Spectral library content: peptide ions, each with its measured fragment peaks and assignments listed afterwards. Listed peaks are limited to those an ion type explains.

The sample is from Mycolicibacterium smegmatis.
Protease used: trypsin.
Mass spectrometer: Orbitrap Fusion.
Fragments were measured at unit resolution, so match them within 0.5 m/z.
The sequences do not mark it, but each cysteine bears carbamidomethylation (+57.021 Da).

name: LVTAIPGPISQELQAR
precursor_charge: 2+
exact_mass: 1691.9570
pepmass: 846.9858
mz: [175.16, 185.11, 213.21, 286.15, 296.18, 314.16, 367.32, 385.39, 480.26, 487.31, 521.27, 595.33, 598.28, 831.46, 1195.69, 1196.72]
rel_int: [26, 93, 49, 6, 17, 14, 23, 13, 5, 6, 9, 4, 17, 8, 100, 21]
label: ["y1", "a2", "b2", "a3", "b3-H2O", "b3", "b4-H2O", "b4", "b5-H2O", "y4", "y9²⁺", "b6", "y11²⁺ or y5-H2O", "y7", "y11", "y11 M+1"]
Confidence: 98%

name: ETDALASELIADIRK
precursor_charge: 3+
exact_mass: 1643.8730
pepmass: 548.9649
mz: [129.15, 147.04, 203.13, 213.09, 231.14, 301.84, 328.14, 358.36, 414.99, 416.29, 470.43, 522.99, 531.44, 532.40, 558.52, 585.41, 602.42, 603.41, 614.98, 715.46, 716.47, 828.61, 829.47, 957.64, 958.49, 1044.63, 1045.60, 1115.68, 1116.74]
rel_int: [6, 8, 22, 30, 6, 12, 44, 21, 19, 91, 19, 30, 21, 9, 57, 13, 100, 38, 24, 75, 30, 44, 20, 21, 5, 38, 17, 20, 16]
label: ["y1-H2O", "y1", "a2", "b2-H2O", "b2", "y5²⁺", "b3-H2O", "y6²⁺", "y7²⁺", "y3", "y8-H2O²⁺", "y9²⁺", "y4", "y4 M+1", "y10²⁺", "y5-NH3", "y5", "y5 M+1", "y11²⁺", "y6", "y6 M+1", "y7", "y7 M+1", "y8", "y8 M+1", "y9", "y9 M+1", "y10", "y10 M+1"]
Confidence: 99%

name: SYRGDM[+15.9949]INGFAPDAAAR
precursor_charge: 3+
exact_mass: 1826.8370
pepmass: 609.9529
mz: [136.15, 159.07, 175.21, 246.24, 300.64, 388.23, 503.27, 504.25, 579.26, 600.28, 601.14, 671.29, 672.27, 726.26, 727.36, 875.43, 876.63, 953.48, 1010.40]
rel_int: [13, 36, 66, 14, 89, 99, 72, 19, 31, 100, 27, 54, 21, 38, 18, 25, 11, 14, 15]
label: ["immonium Y", "y3²⁺", "y1", "y2", "y6²⁺", "y4", "y5", "y5 M+1", "b5 or b10²⁺", "y6", "y6 M+1", "y7", "y7 M+1", "b6", "b6 M+1", "y9", "y9 M+1", "b8", "b9"]
Confidence: 99%

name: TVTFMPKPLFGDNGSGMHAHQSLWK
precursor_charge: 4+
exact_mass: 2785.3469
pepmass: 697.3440
mz: [129.17, 147.12, 159.09, 173.18, 183.19, 201.22, 302.18, 446.38, 569.37, 659.06, 661.33, 727.19, 736.53, 780.34, 816.71, 991.79]
rel_int: [30, 12, 15, 100, 4, 23, 10, 12, 12, 11, 10, 10, 15, 8, 11, 59]
label: ["y1-H2O", "y1", "immonium W", "a2", "b2-H2O", "b2", "b3", "y3", "y9²⁺", "b12-H2O²⁺", "y5", "y13²⁺", "y20³⁺", "y21³⁺ or y6-H2O", "b16-H2O²⁺", "y18²⁺"]
Confidence: 99%